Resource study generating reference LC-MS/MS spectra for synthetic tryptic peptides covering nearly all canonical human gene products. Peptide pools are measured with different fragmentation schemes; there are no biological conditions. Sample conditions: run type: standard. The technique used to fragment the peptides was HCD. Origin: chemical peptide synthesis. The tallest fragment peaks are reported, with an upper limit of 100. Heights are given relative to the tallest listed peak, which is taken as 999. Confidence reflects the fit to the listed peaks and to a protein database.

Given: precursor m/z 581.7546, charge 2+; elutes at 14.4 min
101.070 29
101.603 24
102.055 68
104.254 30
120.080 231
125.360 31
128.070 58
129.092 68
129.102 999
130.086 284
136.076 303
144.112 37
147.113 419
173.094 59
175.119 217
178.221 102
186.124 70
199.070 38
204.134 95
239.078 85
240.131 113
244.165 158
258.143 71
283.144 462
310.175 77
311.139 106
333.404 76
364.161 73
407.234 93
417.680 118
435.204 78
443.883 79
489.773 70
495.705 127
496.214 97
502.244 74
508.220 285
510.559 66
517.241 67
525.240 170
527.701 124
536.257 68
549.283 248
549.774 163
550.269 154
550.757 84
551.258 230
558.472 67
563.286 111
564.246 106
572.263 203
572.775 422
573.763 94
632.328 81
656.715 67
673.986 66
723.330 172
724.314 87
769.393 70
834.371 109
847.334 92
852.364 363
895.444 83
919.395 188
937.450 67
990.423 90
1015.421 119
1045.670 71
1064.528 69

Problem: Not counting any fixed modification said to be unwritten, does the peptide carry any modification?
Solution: Yes (carbamidomethylation on C4 and carbamidomethylation on C7).

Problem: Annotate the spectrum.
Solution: {"147.113": "y_1 +K", "204.134": "y_2 +G", "364.161": "y_3 +C[Carbamidomethyl]", "435.204": "y_4 +A", "563.286": "y_5 +K", "723.330": "y_6 +C[Carbamidomethyl]", "852.364": "y_7 +E", "1015.421": "y_8 +Y", "508.220": "y_8++", "311.139": "b_2 +FY", "129.102": "y_1-H2O", "130.086": "y_1-NH3", "186.124": "y_2-H2O", "834.371": "y_7-H2O", "417.680": "y_7-H2O++", "283.144": "a_2", "102.055": "E immonium", "120.080": "F immonium", "136.076": "Y immonium"}

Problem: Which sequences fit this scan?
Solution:
1. FYEC[Carbamidomethyl]KAC[Carbamidomethyl]GK (firm)

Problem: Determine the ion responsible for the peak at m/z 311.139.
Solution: For m/z 311.139, the assignment is b_2: the first 2 residues (FY), charge 1+.

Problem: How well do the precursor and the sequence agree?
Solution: Theoretical m/z 581.7546; mass error 0.0 ppm.